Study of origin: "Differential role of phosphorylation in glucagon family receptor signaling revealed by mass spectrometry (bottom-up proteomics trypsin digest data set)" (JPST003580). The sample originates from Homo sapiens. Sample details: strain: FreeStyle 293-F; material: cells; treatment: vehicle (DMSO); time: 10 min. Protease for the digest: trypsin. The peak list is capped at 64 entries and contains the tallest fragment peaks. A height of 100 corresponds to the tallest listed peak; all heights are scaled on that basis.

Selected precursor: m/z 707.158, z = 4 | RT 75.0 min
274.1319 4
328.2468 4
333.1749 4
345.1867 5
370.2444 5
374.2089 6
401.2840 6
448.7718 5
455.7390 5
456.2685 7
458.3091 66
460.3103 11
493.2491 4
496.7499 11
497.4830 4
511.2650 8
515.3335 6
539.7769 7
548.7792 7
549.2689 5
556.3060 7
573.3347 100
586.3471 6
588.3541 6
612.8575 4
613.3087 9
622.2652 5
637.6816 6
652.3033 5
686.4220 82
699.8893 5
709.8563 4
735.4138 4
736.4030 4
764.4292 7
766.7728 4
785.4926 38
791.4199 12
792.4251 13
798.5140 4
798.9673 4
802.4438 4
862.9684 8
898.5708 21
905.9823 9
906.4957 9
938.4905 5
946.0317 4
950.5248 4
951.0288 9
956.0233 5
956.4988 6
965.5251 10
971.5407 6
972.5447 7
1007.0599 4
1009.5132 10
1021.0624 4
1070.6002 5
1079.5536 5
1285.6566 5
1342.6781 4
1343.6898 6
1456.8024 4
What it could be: {"[Carbamidomethyl]-NAIHANLFASFVLKASSVLVIDGLLR": "45%", "NAIH[Carbamidomethyl]ANLFASFVLKASSVLVIDGLLR": "20%"}
Positional isomers that this scan does not fully resolve.
Precursor neutral mass: 2824.603 Da
Fragment annotation (first sequence): b5-NH3 2+ at 274.1319 | y3 at 401.2840 | y4 at 458.3091 | b4 at 493.2491 | b9-NH3 2+ at 496.7499 | b10-H2O 2+ at 539.7769 | b10 2+ at 548.7792 | y5-NH3 at 556.3060 | y5 at 573.3347 | y11 2+ at 586.3471 | y12-H2O 2+ at 612.8575 | b11-H2O 2+ at 613.3087 | y6 at 686.4220 | y7 at 785.4926 | b7 at 791.4199 | b14 2+ at 792.4251 | b16-NH3 2+ at 862.9684 | y8 at 898.5708 | b17-H2O 2+ at 905.9823 | b8 at 938.4905 | b18-NH3 2+ at 956.0233 | b9 at 1009.5132 | b19 2+ at 1021.0624 | b20 2+ at 1070.6002 | b12 at 1342.6781 | b12 M+1 at 1343.6898